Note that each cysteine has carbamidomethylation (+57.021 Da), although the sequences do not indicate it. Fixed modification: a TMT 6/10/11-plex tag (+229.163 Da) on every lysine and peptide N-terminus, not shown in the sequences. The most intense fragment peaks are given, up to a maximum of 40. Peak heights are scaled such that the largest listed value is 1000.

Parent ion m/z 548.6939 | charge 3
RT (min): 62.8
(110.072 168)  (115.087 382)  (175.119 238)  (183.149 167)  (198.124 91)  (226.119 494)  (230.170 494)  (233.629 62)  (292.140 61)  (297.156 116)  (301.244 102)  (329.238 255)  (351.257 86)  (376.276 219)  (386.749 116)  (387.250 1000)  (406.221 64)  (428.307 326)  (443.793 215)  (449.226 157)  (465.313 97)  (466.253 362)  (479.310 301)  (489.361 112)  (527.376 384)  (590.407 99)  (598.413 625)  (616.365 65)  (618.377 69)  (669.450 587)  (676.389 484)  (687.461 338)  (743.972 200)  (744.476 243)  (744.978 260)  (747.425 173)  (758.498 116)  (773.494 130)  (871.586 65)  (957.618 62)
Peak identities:
230.17  cleaved tag
376.28  y1
387.25  b3^2+
443.79  b4^2+
479.31  b5^2+
489.36  y2
590.41  y3
669.45  y4-18
687.46  y4
758.50  y5
773.49  b3
871.59  y6
957.62  b5
Proposed sequence: AKDIAPTLK
Reliability: very high
Modifications: only the fixed ones; Elemental formula: C67[13C]12H137N14[15N]3O19; Precursor error: +0.5 ppm; Intensity explained: 39%; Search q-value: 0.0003; Observed mass: 1643.060 Da

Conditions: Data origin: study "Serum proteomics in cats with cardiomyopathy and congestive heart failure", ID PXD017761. Sample origin: Felis catus. Recorded for this sample: material: serum. The protein sample was treated with trypsin for digestion. Run on Q Exactive.